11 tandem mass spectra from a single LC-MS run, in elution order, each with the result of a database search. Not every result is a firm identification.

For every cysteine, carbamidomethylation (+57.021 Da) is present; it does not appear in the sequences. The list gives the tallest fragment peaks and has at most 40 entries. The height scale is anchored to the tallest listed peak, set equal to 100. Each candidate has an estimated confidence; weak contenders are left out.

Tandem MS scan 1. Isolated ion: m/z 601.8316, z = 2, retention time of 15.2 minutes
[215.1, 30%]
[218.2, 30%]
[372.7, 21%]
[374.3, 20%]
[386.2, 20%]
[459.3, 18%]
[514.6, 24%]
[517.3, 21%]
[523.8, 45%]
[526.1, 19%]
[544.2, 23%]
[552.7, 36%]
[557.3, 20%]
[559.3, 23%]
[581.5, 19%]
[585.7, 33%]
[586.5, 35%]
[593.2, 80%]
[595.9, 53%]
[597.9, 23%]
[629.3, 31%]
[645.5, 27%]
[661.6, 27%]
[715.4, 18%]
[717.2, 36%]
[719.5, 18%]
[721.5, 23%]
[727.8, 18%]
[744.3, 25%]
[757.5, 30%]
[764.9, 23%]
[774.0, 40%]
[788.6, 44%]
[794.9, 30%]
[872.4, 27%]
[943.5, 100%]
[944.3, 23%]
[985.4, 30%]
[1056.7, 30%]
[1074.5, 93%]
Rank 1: KMGEQAVQLAK
Confidence: high
Calculated monoisotopic mass: 1201.6489 Da
Precursor mass error: -0.2 ppm
Bonds covered: 9 of 10
Interpreted peaks: 218.2 is y2+, 372.7 is b7++, 459.3 is y4+, 557.3 is b5-NH3+, 593.2 is p-H2O++, 629.3 is y6+, 645.5 is b6+, 744.3 is b7+, 757.5 is y7+, 872.4 is b8+, 943.5 is y9+, 944.3 is y9+ iso1, 985.4 is b9+, 1056.7 is b10+, 1074.5 is y10+

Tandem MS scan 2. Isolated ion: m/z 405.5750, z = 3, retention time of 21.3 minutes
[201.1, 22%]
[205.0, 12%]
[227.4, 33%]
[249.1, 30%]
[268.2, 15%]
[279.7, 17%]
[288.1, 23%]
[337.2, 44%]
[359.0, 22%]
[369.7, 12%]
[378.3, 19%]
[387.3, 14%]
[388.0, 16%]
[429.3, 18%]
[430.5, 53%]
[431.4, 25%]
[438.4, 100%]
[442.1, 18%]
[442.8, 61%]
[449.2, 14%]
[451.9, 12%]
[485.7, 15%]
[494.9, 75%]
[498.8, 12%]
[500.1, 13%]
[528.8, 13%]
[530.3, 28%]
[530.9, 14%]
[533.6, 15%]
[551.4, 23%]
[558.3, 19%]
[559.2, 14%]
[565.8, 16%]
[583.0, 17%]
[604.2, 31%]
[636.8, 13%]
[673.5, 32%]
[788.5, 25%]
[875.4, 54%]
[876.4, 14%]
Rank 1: LLLSDDKAAIR
Confidence: high
Calculated monoisotopic mass: 1213.7030 Da
Precursor mass error: +0.1 ppm
Bonds covered: 9 of 10
Interpreted peaks: 227.4 is b2+, 279.7 is y5++, 288.1 is y2+, 337.2 is y6++, 359.0 is y3+, 430.5 is y4+, 438.4 is y8++, 494.9 is y9++, 551.4 is y10++, 558.3 is y5+, 673.5 is y6+, 788.5 is y7+, 875.4 is y8+, 876.4 is y8+ iso1

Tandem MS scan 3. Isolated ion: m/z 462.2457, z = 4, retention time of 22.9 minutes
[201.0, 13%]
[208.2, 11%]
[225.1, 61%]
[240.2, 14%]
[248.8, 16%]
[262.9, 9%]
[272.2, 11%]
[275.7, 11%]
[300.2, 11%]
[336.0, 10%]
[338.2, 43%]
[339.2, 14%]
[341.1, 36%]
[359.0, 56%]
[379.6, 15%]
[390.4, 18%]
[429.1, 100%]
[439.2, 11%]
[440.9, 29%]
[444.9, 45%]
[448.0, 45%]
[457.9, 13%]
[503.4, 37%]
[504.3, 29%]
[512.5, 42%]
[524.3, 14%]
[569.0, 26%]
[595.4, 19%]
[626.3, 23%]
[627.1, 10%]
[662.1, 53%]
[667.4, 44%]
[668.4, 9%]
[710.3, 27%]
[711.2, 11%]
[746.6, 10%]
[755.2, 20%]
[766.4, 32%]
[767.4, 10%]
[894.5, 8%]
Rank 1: SHLWADIEKVYNSKR
Confidence: high
Calculated monoisotopic mass: 1844.9533 Da
Precursor mass error: +0.2 ppm
Bonds covered: 11 of 14
Interpreted peaks: 225.1 is b2+, 262.9 is b4++, 338.2 is b3+, 390.4 is y3+, 448.0 is y7++, 457.9 is p-H2O++++, 504.3 is y4+, 512.5 is y8++, 524.3 is b4+, 569.0 is y9++, 595.4 is b5+, 626.3 is y10++, 662.1 is y11++, 667.4 is y5+, 668.4 is y5+ iso1, 710.3 is b6+, 711.2 is b6+ iso1, 755.2 is y12++, 766.4 is y6+, 767.4 is y6+ iso1, 894.5 is y7+

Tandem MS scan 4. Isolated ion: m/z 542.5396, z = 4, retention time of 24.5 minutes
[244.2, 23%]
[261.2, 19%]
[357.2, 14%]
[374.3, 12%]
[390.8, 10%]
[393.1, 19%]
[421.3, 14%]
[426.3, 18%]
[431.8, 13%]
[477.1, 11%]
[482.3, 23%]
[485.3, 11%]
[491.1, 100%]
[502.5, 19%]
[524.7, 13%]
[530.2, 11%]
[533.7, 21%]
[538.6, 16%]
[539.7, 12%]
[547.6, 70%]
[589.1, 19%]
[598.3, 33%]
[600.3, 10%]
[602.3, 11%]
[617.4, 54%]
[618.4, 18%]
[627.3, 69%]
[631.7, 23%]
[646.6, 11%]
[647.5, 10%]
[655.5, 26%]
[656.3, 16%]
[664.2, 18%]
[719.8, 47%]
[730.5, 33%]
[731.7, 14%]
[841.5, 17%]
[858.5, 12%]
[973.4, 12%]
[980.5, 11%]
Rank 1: KKHTDAVAELTDQLDQLNK
Confidence: high
Calculated monoisotopic mass: 2166.1281 Da
Precursor mass error: +0.6 ppm
Bonds covered: 11 of 18
Interpreted peaks: 244.2 is y2-NH3+, 261.2 is y2+, 374.3 is y3+, 390.8 is b7++, 426.3 is b8++, 485.3 is y4-NH3+, 491.1 is b9++, 502.5 is y4+, 547.6 is b10++, 589.1 is b11-H2O++, 598.3 is b11++, 600.3 is y5-NH3+, 617.4 is y5+, 618.4 is y5+ iso1, 646.6 is b12-H2O++, 655.5 is b12++, 719.8 is b13++, 730.5 is y6+, 841.5 is y7-NH3+, 858.5 is y7+, 973.4 is y8+, 980.5 is b9+

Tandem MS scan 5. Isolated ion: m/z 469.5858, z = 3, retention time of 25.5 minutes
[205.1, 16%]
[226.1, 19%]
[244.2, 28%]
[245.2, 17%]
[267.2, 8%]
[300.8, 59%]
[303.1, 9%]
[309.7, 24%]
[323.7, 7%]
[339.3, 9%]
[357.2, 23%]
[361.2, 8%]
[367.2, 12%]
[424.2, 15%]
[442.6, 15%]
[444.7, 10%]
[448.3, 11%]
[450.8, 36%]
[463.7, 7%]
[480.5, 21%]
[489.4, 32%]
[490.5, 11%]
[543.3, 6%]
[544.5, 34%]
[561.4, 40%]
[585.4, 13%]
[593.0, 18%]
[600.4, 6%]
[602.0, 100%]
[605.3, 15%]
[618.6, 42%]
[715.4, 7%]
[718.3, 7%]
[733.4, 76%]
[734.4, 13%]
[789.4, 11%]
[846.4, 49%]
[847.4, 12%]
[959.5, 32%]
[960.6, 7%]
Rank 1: GFDKIIDEWRK
Confidence: high
Calculated monoisotopic mass: 1405.7354 Da
Precursor mass error: +0.1 ppm
Bonds covered: 7 of 10
Interpreted peaks: 205.1 is b2+, 303.1 is y2+ or b3-NH3+, 309.7 is y4++, 367.2 is y5++, 424.2 is y6++, 448.3 is b4+, 450.8 is y10+++ or b8-H2O++, 463.7 is p-H2O+++, 480.5 is y7++, 489.4 is y3+, 490.5 is y3+ iso1, 543.3 is b5-H2O+, 544.5 is y8++, 561.4 is b5+, 593.0 is y9-H2O++, 600.4 is y4-H2O+, 602.0 is y9++, 715.4 is y5-H2O+, 733.4 is y5+, 734.4 is y5+ iso1, 789.4 is b7+, 846.4 is y6+, 847.4 is y6+ iso1, 959.5 is y7+, 960.6 is y7+ iso1

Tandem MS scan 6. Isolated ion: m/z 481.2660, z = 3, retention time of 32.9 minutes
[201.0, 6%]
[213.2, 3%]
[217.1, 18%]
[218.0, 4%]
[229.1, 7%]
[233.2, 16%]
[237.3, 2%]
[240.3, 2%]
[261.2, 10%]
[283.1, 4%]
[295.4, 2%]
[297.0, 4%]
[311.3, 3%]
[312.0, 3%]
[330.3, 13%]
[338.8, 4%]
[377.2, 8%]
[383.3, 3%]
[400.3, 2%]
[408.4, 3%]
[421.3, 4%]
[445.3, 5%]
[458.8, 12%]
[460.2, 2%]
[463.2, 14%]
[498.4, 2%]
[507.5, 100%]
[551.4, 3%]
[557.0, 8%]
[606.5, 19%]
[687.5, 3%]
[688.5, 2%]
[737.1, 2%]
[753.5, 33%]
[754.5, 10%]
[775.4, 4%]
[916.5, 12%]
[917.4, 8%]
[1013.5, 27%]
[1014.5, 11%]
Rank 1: TDLVPYFGKFVR
Confidence: high
Calculated monoisotopic mass: 1440.7765 Da
Precursor mass error: -0.3 ppm
Bonds covered: 7 of 11
Interpreted peaks: 217.1 is b2+, 330.3 is b3+, 377.2 is y6++, 421.3 is y3+, 458.8 is y7++, 507.5 is y8++, 557.0 is y9++, 606.5 is y5+, 753.5 is y6+, 754.5 is y6+ iso1, 916.5 is y7+, 917.4 is y7+ iso1, 1013.5 is y8+, 1014.5 is y8+ iso1

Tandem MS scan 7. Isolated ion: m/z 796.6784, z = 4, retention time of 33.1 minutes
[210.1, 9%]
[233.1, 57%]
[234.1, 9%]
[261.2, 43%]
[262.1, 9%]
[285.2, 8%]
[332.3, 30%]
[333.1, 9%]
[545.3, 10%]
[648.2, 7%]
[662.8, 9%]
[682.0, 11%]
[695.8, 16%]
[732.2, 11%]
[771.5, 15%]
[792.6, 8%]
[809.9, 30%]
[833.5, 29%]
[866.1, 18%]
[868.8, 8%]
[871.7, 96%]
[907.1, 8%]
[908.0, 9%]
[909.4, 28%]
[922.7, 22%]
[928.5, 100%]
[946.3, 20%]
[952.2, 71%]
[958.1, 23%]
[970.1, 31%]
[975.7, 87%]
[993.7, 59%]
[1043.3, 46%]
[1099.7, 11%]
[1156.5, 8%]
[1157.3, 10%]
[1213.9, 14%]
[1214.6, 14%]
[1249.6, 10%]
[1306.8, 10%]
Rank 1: FLAAGLNADNLVATYQKVHSAIRADASPAAK
Confidence: medium
Interpreted peaks: 233.1 is a2+, 261.2 is b2+, 332.3 is b3+, 545.3 is a6+ or y16-NH3+++, 648.2 is y13++, 662.8 is y19+++, 771.5 is y22+++, 792.6 is p-H2O++++, 833.5 is y24+++, 907.1 is y17++, 1156.5 is y22++, 1213.9 is y23++, 1249.6 is y24++

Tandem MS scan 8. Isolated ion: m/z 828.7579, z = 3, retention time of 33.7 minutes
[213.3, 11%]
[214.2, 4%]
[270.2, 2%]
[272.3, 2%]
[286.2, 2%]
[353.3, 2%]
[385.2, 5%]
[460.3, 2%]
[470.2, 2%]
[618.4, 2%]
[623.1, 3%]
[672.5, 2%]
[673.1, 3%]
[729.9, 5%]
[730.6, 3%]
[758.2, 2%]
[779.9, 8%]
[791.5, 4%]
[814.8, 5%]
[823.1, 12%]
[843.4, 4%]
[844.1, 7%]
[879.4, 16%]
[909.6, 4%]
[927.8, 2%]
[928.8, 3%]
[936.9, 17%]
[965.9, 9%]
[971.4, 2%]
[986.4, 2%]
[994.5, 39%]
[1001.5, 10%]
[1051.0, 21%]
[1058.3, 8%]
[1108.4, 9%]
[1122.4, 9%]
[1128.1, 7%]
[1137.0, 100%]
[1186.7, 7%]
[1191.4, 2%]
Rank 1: LVGDLDDAQVDVERANGVASALEK
Confidence: high
Calculated monoisotopic mass: 2483.2504 Da
Precursor mass error: +0.6 ppm
Bonds covered: 12 of 23
Interpreted peaks: 213.3 is b2+, 270.2 is b3+, 385.2 is b4+, 460.3 is y4+, 618.4 is y6+, 623.1 is y12++, 672.5 is y13++, 729.9 is y14++, 823.1 is p-H2O+++, 843.4 is y16++, 879.4 is y17++, 909.6 is b9-H2O+, 936.9 is y18++, 994.5 is y19++, 1051.0 is y20++, 1108.4 is y21++, 1137.0 is y22++

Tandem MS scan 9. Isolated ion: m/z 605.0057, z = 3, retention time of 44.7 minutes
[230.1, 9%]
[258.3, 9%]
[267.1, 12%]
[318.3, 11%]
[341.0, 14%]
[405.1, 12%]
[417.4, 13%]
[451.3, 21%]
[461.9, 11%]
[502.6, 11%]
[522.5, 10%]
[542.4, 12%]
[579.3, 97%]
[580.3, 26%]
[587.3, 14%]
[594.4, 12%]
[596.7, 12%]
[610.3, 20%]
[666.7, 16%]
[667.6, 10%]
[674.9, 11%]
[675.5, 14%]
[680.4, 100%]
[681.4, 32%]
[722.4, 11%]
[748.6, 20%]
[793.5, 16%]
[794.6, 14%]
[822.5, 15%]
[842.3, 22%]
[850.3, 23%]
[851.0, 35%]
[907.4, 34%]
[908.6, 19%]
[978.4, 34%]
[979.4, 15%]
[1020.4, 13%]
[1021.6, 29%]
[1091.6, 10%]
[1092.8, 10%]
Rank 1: LGFFEKIANLTGALYR
Confidence: high
Calculated monoisotopic mass: 1811.9934 Da
Precursor mass error: +1.0 ppm
Bonds covered: 12 of 15
Interpreted peaks: 318.3 is b3+, 451.3 is y3+, 522.5 is y4+, 579.3 is y5+, 580.3 is y5+ iso1, 594.4 is b5+, 610.3 is y11++, 674.9 is y12++, 680.4 is y6+, 681.4 is y6+ iso1, 722.4 is b6+, 748.6 is y13++, 793.5 is y7+, 850.3 is y15++, 907.4 is y8+, 978.4 is y9+, 979.4 is y9+ iso1, 1020.4 is b9+, 1091.6 is y10+

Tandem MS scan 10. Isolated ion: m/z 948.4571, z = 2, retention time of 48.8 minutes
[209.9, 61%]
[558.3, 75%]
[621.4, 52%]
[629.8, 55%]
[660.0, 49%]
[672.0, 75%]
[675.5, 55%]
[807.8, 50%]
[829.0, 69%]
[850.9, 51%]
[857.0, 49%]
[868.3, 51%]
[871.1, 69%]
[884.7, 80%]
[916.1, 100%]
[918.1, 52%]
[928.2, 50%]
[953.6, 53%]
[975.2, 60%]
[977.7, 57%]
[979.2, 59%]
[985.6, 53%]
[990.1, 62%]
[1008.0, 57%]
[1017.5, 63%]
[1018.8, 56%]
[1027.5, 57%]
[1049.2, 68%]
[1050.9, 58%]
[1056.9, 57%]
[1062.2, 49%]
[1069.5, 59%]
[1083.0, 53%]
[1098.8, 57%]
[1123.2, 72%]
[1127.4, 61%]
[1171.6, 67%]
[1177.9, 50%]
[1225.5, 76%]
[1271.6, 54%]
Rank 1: unknown

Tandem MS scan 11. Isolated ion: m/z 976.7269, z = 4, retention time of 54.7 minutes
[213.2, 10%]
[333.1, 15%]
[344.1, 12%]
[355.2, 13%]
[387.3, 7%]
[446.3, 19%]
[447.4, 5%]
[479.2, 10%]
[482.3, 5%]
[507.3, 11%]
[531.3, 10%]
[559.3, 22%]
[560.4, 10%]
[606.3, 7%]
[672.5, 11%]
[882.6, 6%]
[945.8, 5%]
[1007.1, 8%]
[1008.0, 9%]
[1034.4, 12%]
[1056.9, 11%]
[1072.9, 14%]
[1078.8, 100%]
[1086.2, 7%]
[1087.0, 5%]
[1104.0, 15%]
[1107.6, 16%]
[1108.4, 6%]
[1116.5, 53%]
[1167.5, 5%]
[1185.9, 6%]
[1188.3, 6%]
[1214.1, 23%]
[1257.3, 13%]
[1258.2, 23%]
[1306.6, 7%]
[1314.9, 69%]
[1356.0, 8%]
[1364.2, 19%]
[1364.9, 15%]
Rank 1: GDCLIIPDMYVNSGGVTVSYFEWLKNLNHVSYGR
Confidence: fairly high
Calculated monoisotopic mass: 3902.8760 Da
Precursor mass error: +0.6 ppm
Bonds covered: 11 of 33
Interpreted peaks: 333.1 is b3+, 446.3 is b4+, 447.4 is b4+ iso1, 482.3 is y4+, 531.3 is a5+, 559.3 is b5+, 560.4 is b5+ iso1, 672.5 is b6+, 945.8 is y8+, 1007.1 is y16++, 1056.9 is y17++, 1214.1 is y21++, 1257.3 is y22++, 1364.2 is y24++

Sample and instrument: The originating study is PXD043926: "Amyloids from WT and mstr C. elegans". The sample comes from Caenorhabditis elegans. Young adult worms homogenized in NP-40 lysis buffer, Benzonase-treated; insoluble pellet washed, amyloids recovered in water washes and salted out with 200 mM NaCl; trypsin and chymotrypsin digestion; Orbitrap Fusion Lumos LC-MS/MS. Sample details: strain: N2; genotype: wild type; material: whole worms; time: young adult; extract: amyloid enrichment (water-recovered, NaCl-precipitated insoluble fraction). Enzyme: trypsin. Fragmentation by HCD; spectra measured on Orbitrap Fusion Lumos. Fragment tolerance: 0.5 m/z.